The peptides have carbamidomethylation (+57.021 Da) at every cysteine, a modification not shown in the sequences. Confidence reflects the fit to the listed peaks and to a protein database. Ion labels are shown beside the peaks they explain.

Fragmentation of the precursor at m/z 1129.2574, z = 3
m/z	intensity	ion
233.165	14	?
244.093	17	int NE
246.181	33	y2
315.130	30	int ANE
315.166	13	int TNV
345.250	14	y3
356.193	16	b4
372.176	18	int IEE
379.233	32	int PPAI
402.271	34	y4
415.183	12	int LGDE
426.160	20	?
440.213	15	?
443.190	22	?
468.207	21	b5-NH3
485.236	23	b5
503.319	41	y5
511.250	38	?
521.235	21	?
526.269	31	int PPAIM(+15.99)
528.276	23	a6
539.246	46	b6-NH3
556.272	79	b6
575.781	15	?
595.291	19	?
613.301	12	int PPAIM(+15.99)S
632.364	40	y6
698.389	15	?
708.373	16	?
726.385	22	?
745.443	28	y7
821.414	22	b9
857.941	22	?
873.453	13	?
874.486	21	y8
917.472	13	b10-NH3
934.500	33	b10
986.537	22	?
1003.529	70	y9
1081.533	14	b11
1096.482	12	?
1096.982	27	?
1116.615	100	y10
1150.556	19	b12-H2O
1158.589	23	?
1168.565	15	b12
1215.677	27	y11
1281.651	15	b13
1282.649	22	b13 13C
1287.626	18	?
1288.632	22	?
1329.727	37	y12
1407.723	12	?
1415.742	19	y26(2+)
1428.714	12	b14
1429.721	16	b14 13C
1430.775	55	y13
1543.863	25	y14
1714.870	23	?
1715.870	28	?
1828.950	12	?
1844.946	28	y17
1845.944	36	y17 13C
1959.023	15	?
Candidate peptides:
  LGANEAPPAIM(+15.99)SIFLGDELTNVIEEIETGVVK - 99%
Modified residues: oxidation on M11 | Monoisotopic mass: 3384.7374 Da | Precursor error: +3.8 ppm | Explained intensity: 71% | Protein: Glutamine synthetase type III-like protein (Cthe_1539, A3DFN7) | Position in protein: 382-413 | Taxon: Acetivibrio thermocellus

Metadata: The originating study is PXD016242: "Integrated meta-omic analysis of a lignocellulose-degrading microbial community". Conditions of this sample: organism: SEM1b microbial consortium (Ruminiclostridium thermocellum, Coprothermobacter proteolyticus, Methanothermobacter thermautotrophicus and others); material: cells from culture; medium: spruce cellulose medium; time: 23 h. Digested with trypsin. The peptide ions were fragmented by HCD; the mass spectrometer was Q Exactive.